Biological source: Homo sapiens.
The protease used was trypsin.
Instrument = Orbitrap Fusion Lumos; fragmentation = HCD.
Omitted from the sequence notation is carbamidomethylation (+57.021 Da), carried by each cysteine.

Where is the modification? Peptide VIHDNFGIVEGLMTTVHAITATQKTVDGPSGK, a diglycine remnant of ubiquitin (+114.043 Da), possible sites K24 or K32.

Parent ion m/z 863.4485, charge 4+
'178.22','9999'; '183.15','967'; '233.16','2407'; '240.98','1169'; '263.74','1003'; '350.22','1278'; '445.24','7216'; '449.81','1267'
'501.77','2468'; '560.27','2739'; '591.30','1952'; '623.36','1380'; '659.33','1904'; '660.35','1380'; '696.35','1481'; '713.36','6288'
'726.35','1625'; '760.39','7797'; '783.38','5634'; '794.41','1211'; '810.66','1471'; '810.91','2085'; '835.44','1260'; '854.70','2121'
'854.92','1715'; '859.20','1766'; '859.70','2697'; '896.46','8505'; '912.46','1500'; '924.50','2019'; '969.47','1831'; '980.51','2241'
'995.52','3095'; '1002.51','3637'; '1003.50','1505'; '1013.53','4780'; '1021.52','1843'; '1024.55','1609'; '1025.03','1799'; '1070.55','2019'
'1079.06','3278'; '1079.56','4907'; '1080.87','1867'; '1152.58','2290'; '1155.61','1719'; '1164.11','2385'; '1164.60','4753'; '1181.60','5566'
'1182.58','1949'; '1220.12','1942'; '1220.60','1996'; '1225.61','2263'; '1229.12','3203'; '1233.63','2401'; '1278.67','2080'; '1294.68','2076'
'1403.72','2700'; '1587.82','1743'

The ion evidence from y5 at 445.24, y6 at 560.27 and y8 at 760.39 matches a modified K24 and not a modification on K32. The position is K24, as in VIHDNFGIVEGLMTTVHAITATQK[+114.0429]TVDGPSGK.

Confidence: 0.99
Assigned peaks: 350.22 = b3, 445.24 = y5, 501.77 = y9²⁺, 560.27 = y6, 591.30 = b11²⁺, 659.33 = y7, 713.36 = b13²⁺, 726.35 = b6, 760.39 = y8, 783.38 = b7, 794.41 = y15²⁺, 859.20 = prec-NH3⁴⁺, 896.46 = b8, 995.52 = b9, 1002.51 = y9, 1013.53 = y19²⁺, 1024.55 = b19²⁺, 1070.55 = y20-NH3²⁺, 1079.06 = y20²⁺, 1079.56 = y20²⁺ 13C, 1152.58 = b22-NH3²⁺, 1155.61 = y22-NH3²⁺, 1164.11 = y22²⁺, 1181.60 = b11, 1220.12 = y23-NH3²⁺, 1294.68 = b12, 1403.72 = y13, 1587.82 = y15